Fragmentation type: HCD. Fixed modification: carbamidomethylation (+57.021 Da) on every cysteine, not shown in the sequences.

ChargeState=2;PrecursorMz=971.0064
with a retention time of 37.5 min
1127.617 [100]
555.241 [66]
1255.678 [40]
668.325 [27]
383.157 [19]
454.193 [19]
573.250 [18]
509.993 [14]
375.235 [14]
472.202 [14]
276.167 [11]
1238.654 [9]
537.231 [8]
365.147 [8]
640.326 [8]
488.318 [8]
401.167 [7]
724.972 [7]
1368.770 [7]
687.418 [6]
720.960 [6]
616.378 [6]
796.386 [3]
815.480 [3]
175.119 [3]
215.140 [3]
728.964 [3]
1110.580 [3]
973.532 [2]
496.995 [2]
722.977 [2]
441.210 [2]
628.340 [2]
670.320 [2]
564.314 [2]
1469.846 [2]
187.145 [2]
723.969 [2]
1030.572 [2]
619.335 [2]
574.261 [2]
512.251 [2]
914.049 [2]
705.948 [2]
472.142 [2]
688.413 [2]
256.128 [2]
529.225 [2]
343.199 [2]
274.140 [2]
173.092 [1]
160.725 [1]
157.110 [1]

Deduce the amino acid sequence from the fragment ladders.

The 2+ precursor at m/z 971.0064 corresponds to a neutral mass of 1939.998 Da.

y series, reading in from the C-terminus, initial value water plus a proton (19.018):
y1 175.119: +156.101 = R
y2 276.167: +101.048 = T
y3 375.235: +99.068 = V
y4 488.318: +113.083 = L/I
y5 616.378: +128.060 = Q
y6 687.418: +71.040 = A
y7 815.480: +128.062 = Q
y9 1030.572: +215.092 = a gap consistent with N + T, or Q + S
y10 1127.617: +97.045 = P
y11 1255.678: +128.061 = Q
y12 1368.770: +113.092 = L/I
Between the last y ion and the whole peptide (MH+): 572.24 = an unread stretch

We read the b series from the N-terminus, starting from a proton (1.007):
b 401.167: +400.160 = an unread stretch
b 472.202: +71.035 = A
b 573.250: +101.048 = T

These singly charged ions give only part of the sequence: <400.160>ATLQP<215.092>QAQLVTR. Any L could be I.

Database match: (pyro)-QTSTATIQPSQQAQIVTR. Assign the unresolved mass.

- (pyro)-QTST: calculated 400.159, observed 400.160
- SQ: calculated 215.091, observed 215.092
Calculated mass 1939.996 Da; observed 1939.998 Da.

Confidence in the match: 99%
Peak annotations:
mz,ion
157.110,y1-H2O
173.092,int TA
175.119,y1
187.145,int TI-CO
215.140,int TI
256.128,int TAT-H2O
274.140,int TAT
276.167,y2
343.199,int TIQ
375.235,y3
383.157,b4-H2O
401.167,b4
441.210,int QPSQ
454.193,b5-H2O
472.202,b5
488.318,y4
512.251,int PSQQA
555.241,b6-H2O
564.314,y10 2+
573.250,b6
616.378,y5
619.335,y11-H2O 2+
628.340,y11 2+
668.325,b7-H2O
687.418,y6
796.386,b8-H2O
815.480,y7
1030.572,y9
1110.580,y10-NH3
1127.617,y10
1238.654,y11-NH3
1255.678,y11
1368.770,y12